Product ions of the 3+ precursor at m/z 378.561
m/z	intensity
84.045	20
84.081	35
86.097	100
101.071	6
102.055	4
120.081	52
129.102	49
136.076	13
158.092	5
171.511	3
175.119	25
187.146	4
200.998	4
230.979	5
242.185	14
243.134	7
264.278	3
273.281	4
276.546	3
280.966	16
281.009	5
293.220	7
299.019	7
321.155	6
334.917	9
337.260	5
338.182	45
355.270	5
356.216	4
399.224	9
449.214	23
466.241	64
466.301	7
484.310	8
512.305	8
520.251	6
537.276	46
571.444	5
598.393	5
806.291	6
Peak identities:
- 175.119: y1 +R
- 338.182: y2 +Y
- 466.241: y3 +Q
- 537.276: y4 +A
- 242.185: b2 +LK
- 355.270: b3 +L
- 484.310: b4 +E
- 158.092: y1-NH3
- 321.155: y2-NH3
- 449.214: y3-NH3
- 520.251: y4-NH3
- 337.260: b3-H2O
- 466.301: b4-H2O
- 243.134: int. LE
- 356.216: int. LEL
- 84.045: immonium E-H2O
- 84.081: immonium K-NH3
- 86.097: immonium L/I
- 101.071: immonium Q
- 102.055: immonium E
- 136.076: immonium Y
Best hit: LKLELAQYR (confident)
PTMs: none
Formula: C52H88N14O14
Cleavages seen: 7 of 8
Neutral mass: 1132.661 Da

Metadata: The sample under study is from Paramecium tetraurelia. Proteolytic enzyme: trypsin. The measurements were made on timsTOF Pro 2.